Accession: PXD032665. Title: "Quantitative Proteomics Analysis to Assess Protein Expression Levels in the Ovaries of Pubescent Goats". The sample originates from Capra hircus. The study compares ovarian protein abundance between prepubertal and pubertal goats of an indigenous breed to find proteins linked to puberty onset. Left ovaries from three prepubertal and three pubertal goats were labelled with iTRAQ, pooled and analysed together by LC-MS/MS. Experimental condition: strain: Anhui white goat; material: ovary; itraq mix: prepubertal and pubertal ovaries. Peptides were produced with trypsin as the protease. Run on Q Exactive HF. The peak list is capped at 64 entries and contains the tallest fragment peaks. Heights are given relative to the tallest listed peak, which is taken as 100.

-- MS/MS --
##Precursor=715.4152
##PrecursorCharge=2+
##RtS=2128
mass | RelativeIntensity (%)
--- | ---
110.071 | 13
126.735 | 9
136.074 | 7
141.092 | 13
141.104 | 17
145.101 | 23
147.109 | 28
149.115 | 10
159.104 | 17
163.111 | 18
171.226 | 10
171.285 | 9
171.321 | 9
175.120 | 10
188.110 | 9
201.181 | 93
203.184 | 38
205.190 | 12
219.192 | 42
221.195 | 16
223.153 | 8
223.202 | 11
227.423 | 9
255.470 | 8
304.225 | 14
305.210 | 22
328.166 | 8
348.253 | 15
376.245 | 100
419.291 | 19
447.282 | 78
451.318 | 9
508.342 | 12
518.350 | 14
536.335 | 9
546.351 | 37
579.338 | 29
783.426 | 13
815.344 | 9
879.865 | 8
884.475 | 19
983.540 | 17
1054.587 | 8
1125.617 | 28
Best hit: [iTRAQ8plex]-AAVAC[Propionamide]STK[iTRAQ8plex]
P(correct): 0.45
Lower-ranked matches: other (confidence 0.55)
Measured neutral mass: 1428.816 Da
Assigned peaks:
tag ion	305.210
a1	348.253
b1	376.245
a2	419.291
b2	447.282
y1	451.318
a3	518.350
b3	546.351
y5	884.475
y6	983.540
y7	1054.587